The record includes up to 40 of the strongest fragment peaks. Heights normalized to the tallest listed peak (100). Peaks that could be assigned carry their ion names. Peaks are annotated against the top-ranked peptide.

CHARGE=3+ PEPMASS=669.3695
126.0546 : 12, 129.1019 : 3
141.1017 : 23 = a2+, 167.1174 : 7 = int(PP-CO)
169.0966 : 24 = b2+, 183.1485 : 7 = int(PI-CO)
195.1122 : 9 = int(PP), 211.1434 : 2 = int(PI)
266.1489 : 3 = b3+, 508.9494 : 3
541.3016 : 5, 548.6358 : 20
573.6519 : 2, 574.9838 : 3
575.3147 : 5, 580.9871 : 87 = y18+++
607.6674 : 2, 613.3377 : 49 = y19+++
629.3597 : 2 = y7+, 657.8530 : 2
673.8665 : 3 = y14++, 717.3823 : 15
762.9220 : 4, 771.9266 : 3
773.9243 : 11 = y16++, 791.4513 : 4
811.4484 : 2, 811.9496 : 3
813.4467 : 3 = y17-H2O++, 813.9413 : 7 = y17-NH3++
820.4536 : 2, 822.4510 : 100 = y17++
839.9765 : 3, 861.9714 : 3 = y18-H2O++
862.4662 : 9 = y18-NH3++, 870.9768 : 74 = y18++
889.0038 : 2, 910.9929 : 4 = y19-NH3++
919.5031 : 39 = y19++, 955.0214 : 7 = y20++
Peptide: PAPPPISGGGYRARPAKAAAT
Certainty: strong, 90%
Modified residues: none; Monoisotopic mass: 2005.0857 Da; Error: +0.5 ppm; Cleavages seen: 7 of 20; Organism: Homo sapiens; Neutral mass: 2005.087 Da

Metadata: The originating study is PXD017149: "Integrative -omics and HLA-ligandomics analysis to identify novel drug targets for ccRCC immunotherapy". The sample analysed here came from Homo sapiens. Sample details: material: tumor tissue; clinical group: clear cell renal cell carcinoma; extract: HLA class II peptides (Tü39 and L243 immunoprecipitation). No protease digestion was performed before the peptides were measured. Acquisition details: instrument LTQ Orbitrap, fragmentation HCD.